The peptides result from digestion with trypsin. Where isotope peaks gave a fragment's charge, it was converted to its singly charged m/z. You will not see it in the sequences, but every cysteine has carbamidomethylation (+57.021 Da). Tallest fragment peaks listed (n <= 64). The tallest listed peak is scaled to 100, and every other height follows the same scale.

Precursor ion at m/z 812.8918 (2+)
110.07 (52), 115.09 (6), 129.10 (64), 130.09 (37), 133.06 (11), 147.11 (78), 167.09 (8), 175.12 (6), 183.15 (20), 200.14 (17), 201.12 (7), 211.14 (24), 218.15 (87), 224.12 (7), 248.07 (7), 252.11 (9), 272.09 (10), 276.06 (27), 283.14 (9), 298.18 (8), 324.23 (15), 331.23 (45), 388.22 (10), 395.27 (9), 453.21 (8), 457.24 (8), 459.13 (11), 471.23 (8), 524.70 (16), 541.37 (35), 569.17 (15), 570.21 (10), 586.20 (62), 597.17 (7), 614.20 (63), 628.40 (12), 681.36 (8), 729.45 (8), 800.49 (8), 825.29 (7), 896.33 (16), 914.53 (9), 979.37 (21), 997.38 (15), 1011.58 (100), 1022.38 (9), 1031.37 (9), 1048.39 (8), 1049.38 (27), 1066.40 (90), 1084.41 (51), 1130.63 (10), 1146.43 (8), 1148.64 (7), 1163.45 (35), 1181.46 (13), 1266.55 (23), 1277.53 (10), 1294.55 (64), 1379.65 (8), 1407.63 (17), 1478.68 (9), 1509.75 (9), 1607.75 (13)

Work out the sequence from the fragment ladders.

The uncharged mass of the precursor at m/z 812.8918 (2+) is 1623.769 Da.

With water plus a proton (19.018) as the starting point, the y ladder from the C-terminus reads:
y1 147.11: +128.09 = K
y2 218.15: +71.04 = A
y3 331.23: +113.08 = L/I
y5 541.37: +210.14 = a gap that could be L/I + P
y6 628.40: +87.03 = S
y7 729.45: +101.05 = T
y8 800.49: +71.04 = A
y9 914.53: +114.04 = N
y10 1011.58: +97.05 = P
y11 1148.64: +137.06 = H
y ion 1509.75: +361.11 = a gap, left open
Delta (MH+ - last y): 115.03 = D

b-ion series, N-terminus onward, starting at 1.007 (a proton):
b2 276.06: +275.05 = a gap that could be C(+57.02) + D
b ion 614.20: +338.14 = a gap, left open
b ion 825.29: +211.09 = a gap that could be N + P
b ion 896.33: +71.04 = A
b ion 997.38: +101.05 = T
b ion 1084.41: +87.03 = S
b ion 1181.46: +97.05 = P
b ion 1294.55: +113.09 = L/I
b ion 1407.63: +113.08 = L/I
b ion 1478.68: +71.05 = A
Remaining mass between the last b ion and MH+ - H2O: 128.09 = K

Joining the ladders at b 276.06 and y 1509.75: 160.03 = C(+57.02)
Joining the ladders at b 276.06 and y 1148.64: 201.08 = a gap that could be N + S

Reading, N- to C-terminus: DC[201.08]HPNATSPLLAK (unresolved stretches are given as masses). L = Leu or Ile.

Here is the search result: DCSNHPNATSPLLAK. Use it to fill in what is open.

The gap of 201.08 is SN, calculated 201.075.
Whole peptide: calculated 1623.768 Da, measured 1623.769.

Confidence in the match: firm
Peak assignments: 110.07 imm H; 129.10 y_1-18; 130.09 y_1-17; 147.11 y_1; 183.15 int PL-28; 200.14 y_2-18; 201.12 y_2-17; 211.14 int PL; 218.15 y_2; 224.12 int NH-28; 248.07 a_2; 252.11 int NH; 276.06 b_2; 283.14 int PNA; 298.18 int SPL; 324.23 int PLL; 331.23 y_3; 395.27 int PLLA; 459.13 b_4-18; 541.37 y_5; 586.20 a_5; 597.17 b_5-17; 614.20 b_5; 628.40 y_6; 729.45 y_7; 800.49 y_8; 825.29 b_7; 896.33 b_8; 914.53 y_9; 979.37 b_9-18; 997.38 b_9; 1011.58 y_10; 1066.40 b_10-18; 1084.41 b_10; 1130.63 y_11-18; 1148.64 y_11; 1163.45 b_11-18; 1181.46 b_11; 1266.55 a_12; 1277.53 b_12-17; 1294.55 b_12; 1379.65 a_13; 1407.63 b_13; 1478.68 b_14; 1509.75 y_14